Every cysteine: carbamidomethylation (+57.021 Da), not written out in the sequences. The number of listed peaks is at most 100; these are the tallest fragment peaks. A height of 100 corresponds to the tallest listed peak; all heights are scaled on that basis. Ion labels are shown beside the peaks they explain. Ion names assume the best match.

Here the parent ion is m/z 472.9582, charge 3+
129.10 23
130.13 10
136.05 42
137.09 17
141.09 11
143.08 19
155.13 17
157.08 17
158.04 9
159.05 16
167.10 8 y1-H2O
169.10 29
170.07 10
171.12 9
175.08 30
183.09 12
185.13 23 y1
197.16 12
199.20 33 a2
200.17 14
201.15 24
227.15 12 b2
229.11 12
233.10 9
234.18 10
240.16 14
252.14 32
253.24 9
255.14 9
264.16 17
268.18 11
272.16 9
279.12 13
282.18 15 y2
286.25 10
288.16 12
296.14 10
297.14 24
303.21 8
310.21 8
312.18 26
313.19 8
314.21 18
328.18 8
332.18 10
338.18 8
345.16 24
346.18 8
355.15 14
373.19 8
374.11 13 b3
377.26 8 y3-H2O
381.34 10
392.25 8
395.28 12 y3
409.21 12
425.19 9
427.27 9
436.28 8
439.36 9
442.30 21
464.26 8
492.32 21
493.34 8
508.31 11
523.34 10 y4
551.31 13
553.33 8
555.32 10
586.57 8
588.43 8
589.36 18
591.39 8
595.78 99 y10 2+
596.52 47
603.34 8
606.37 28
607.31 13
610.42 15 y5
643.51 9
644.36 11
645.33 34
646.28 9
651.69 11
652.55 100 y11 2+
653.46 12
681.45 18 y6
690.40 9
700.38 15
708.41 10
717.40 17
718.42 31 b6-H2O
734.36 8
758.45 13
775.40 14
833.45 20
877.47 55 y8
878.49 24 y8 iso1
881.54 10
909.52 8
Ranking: {"ILFR(+10.01)PVASQLPR(+10.01)": 0.99}
Matched intensity: 29%
Order not fixed by the main ion series: P5-V6

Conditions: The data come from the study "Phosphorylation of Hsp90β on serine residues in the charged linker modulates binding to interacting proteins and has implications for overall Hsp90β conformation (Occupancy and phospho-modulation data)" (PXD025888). The origin of the sample is Homo sapiens. What were the spectra measured on? Orbitrap Fusion. Fragment masses are of low resolution, good to about 0.5 m/z.